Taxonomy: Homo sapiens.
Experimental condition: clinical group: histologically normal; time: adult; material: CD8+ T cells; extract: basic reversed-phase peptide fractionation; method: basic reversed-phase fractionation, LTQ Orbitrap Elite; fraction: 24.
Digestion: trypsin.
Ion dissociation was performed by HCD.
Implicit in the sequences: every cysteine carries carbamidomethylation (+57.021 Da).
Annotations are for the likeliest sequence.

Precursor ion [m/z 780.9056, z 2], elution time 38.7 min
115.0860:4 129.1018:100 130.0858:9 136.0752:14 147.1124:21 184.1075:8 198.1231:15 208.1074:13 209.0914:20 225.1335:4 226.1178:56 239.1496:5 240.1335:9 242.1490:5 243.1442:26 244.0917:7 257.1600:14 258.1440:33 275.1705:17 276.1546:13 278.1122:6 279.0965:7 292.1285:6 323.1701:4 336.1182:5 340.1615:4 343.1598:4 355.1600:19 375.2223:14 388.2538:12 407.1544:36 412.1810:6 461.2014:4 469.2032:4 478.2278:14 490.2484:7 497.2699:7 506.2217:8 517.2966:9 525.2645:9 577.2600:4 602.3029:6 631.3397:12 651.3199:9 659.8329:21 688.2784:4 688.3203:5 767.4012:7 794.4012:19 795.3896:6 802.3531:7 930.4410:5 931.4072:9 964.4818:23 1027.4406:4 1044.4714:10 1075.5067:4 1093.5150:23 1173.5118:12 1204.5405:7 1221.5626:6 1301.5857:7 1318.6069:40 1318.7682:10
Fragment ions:
m/z 129.1018: y1-H2O
m/z 130.0858: y1-NH3
m/z 136.0752: imm Y
m/z 147.1124: y1
m/z 225.1335: b2-H2O
m/z 226.1178: b2-NH3
m/z 243.1442: b2
m/z 257.1600: y2-H2O
m/z 258.1440: y2-NH3
m/z 275.1705: y2
m/z 323.1701: b3-NH3
m/z 340.1615: int NPQ
m/z 355.1600: int PQE
m/z 388.2538: y3
m/z 407.1544: int YNE
m/z 412.1810: int PQEG
m/z 469.2032: int NPQE
m/z 517.2966: y4
m/z 525.2645: int PQEGL
m/z 602.3029: y10-H2O^2
m/z 631.3397: y5
m/z 651.3199: y11-NH3^2
m/z 659.8329: y11^2
m/z 767.4012: b7
m/z 794.4012: y6
Best hit: KNPQEGLYNELQK
Conf.: 99%
Modified residues: none
Elemental formula: C68H109N19O23
Theoretical neutral mass: 1559.7944 Da
Error: +1.5 ppm
Intensity explained: 56%
Bond coverage: 7 of 12
From protein: T-cell surface glycoprotein CD3 zeta chain (CD247, P20963)
Position in protein: 104-116
Taxon: Homo sapiens
Measured neutral mass: 1559.797 Da